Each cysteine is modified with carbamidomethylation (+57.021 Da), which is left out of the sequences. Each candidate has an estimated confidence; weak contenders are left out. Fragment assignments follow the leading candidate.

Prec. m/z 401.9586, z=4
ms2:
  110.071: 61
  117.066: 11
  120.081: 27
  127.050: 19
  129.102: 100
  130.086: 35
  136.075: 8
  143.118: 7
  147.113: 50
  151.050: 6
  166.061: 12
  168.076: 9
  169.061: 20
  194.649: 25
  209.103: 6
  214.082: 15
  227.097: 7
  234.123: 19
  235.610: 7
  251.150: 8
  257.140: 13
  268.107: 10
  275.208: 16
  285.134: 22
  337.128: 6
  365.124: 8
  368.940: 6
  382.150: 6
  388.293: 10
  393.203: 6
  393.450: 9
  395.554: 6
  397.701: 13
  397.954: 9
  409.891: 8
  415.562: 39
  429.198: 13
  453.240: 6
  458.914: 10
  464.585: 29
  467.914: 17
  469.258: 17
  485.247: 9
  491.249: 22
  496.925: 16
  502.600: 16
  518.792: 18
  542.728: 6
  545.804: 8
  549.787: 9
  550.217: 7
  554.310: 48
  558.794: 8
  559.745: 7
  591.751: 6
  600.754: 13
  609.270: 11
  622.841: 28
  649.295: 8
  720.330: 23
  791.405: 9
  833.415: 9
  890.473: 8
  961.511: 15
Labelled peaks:
* 147.11 = y1 +K
* 275.21 = y2 +K
* 388.29 = y3 +L
* 194.65 = y3(2+)
* 469.26 = y7(2+)
* 518.79 = y8(2+) +V
* 554.31 = y9(2+) +A
* 622.84 = y10(2+) +H
* 415.56 = y10(3+)
* 464.59 = y11(3+) +F
* 502.60 = y12(3+) +N
* 214.08 = b2 +[Acetyl]-GN
* 609.27 = b10(2+)
* 129.10 = y1-18
* 130.09 = y1-17
* 600.75 = b10-17(2+)
* 397.70 = prec-17(4+)
* 209.10 = internal HA
* 257.14 = internal FH-28
* 285.13 = internal FH
* 110.07 = immonium H
* 120.08 = immonium F
* 136.08 = immonium Y
* 397.95 = prec-17(4+) 13C
Top hit: [Acetyl]-GNFHAVYRDDLKK 0.99
Molecular formula: C72H109N21O21 | Calculated mass: 1603.8107 Da | Share of listed intensity explained: 61% | Cleavages seen: 9 of 12 | Protein match: Protein S100-A8 (S100A8, P05109) | Position in protein: 24-36 | Precursor neutral mass: 1603.805 Da | Order taken from the database: Y7-D10

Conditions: Sample from Homo sapiens. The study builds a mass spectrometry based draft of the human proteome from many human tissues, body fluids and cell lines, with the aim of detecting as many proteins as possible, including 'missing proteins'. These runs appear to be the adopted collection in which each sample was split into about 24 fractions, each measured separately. Proteolytic enzyme: trypsin. Fragmented by HCD.